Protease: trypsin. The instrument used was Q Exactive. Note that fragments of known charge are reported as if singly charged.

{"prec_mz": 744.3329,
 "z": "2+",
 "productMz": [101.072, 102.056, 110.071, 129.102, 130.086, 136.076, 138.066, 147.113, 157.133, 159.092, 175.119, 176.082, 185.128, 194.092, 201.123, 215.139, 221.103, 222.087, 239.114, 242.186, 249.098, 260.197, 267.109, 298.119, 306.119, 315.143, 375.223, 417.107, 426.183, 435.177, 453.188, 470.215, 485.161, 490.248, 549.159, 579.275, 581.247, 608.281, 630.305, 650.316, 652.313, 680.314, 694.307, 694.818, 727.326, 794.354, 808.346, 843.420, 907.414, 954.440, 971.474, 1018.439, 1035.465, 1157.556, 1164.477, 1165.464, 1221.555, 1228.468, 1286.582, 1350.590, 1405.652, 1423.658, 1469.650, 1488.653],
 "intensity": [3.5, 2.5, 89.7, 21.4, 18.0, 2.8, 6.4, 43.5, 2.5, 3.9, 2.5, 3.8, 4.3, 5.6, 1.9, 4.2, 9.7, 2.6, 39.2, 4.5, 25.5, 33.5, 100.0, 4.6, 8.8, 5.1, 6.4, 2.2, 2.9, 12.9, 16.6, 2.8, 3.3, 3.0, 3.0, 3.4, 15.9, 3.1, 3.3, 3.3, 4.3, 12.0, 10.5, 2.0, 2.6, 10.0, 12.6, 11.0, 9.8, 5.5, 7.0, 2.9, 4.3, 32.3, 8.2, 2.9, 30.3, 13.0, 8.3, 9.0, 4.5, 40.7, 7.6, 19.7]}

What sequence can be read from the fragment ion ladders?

At charge 2+, a precursor m/z of 744.3329 gives a neutral mass of 1486.651 Da.

y series from the C-terminal end, starting value H2O + H+ (19.018):
y1 147.113: +128.095 = K
y2 260.197: +113.084 = L/I
y3 375.223: +115.026 = D
y4 490.248: +115.025 = D
y6 694.307: +204.059 = perhaps G + M(+15.99) (order unknown)
y7 808.346: +114.039 = N
y8 907.414: +99.068 = V
y10 1221.555: +314.141 = perhaps Q + W (order unknown)
y11 1350.590: +129.035 = E
Difference between MH+ and the last y ion: 137.07 = H

b ions: N-terminus first, starting mass one proton (1.007):
b2 267.109: +266.102 = perhaps E + H (order unknown)
b3 453.188: +186.079 = W
b4 581.247: +128.059 = Q
b5 680.314: +99.067 = V
b6 794.354: +114.040 = N
b 1228.468: +434.114 = an unresolved gap
From the final b ion to the whole peptide (MH+ minus water): 241.18 = perhaps K + L/I (order unknown)

Reading, N- to C-terminus: HEWQVN{204.059}DDLK (unresolved stretches are given as masses). Mass does not tell L from I, so L stands for either.

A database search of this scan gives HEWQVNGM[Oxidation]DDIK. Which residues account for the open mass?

Gap 204.059 -> GM[Oxidation] (204.057)
The whole peptide comes to 1486.651 Da, against 1486.651 measured.

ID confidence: 0.99
Assigned peaks:
147.113,y1
260.197,y2
375.223,y3
490.248,y4
694.307,y6
808.346,y7
907.414,y8
1221.555,y10
1350.590,y11
267.109,b2
453.188,b3
581.247,b4
680.314,b5
794.354,b6
1228.468,b10
129.102,y1-H2O
130.086,y1-NH3
242.186,y2-H2O
630.305,y6-CH4SO
843.420,y8-CH4SO
971.474,y9-CH4SO
1157.556,y10-CH4SO
249.098,b2-H2O
435.177,b3-H2O
239.114,a2
315.143,WQ internal
101.072,imm(Q)
102.056,imm(E)
110.071,imm(H)
159.092,imm(W)